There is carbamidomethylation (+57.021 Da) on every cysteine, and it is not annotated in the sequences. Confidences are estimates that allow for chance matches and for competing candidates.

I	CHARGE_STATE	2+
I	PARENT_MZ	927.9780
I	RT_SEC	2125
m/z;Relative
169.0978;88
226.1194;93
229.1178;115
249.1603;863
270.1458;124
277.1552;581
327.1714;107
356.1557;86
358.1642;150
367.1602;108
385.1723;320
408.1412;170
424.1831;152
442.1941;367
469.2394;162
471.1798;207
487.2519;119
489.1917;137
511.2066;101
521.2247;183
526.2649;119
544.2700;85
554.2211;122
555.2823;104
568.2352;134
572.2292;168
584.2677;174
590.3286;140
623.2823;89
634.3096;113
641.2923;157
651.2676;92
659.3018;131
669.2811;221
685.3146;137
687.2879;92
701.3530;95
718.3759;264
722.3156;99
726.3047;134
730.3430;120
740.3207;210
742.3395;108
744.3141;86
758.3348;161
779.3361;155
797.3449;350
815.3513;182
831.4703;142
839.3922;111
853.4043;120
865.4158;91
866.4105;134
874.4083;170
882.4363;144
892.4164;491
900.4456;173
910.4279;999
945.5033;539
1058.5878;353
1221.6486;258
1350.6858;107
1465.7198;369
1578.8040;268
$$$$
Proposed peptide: YIIDEYINIQNDTIK
Posterior probability: 99%
PTMs: none | Theoretical neutral mass: 1853.9411 Da | Mass error: +0.2 ppm | Cleavages seen: 7 of 14 | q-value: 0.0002 | Measured neutral mass: 1853.941 Da | Order not fixed by the main ion series: Y1-I2, N8-I9, Q10-K15
Annotation:
249.16  a2
277.16  b2
358.16  int(IDE)
408.14  int(DEY)
487.25  b4-H2O
521.22  int(IDEY)
634.31  b5
701.35  y6-NH3
718.38  y6
945.50  y8
1058.59  y9
1221.65  y10
1350.69  y11
1465.72  y12
1578.80  y13

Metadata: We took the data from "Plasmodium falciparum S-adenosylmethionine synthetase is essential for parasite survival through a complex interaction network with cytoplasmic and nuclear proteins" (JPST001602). The sample: organism: Plasmodium falciparum; strain: NF54; extract: streptavidin pull-down of biotinylated proteins; method: nanoLC-MS/MS Orbitrap Exploris 480 DDA positive mode. Proteolysis was carried out with trypsin. The technique used to fragment the peptides was HCD.